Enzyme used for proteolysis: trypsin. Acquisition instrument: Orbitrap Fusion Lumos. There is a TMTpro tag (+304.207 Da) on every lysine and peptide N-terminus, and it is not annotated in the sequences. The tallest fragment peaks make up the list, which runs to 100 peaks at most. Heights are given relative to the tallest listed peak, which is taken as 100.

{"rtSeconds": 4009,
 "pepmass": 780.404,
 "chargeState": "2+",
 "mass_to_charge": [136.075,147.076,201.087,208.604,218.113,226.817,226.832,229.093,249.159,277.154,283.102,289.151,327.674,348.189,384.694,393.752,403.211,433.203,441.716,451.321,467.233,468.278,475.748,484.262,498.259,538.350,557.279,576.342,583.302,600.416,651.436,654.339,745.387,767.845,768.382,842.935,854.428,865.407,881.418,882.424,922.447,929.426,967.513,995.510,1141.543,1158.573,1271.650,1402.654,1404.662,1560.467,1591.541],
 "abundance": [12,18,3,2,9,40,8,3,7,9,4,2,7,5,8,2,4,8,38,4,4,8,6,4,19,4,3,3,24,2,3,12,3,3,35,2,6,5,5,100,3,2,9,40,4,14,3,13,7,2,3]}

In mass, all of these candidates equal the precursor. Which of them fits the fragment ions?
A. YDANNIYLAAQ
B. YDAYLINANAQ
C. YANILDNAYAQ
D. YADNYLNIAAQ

Answer: A

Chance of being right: 0.99
Assigned peaks: 147.076 y1; 218.113 y2; 289.151 y3; 468.278 b1; 583.302 b2; 654.339 b3; 768.382 b4; 882.424 b5; 995.510 b6; 1158.573 b7; 1271.650 b8; 201.087 y2-NH3; 1141.543 b7-NH3; 854.428 a5; 967.513 a6; 229.093 int(NN); 249.159 int(IY-CO); 277.154 int(IY); 348.189 int(YLA); 136.075 Imm-Y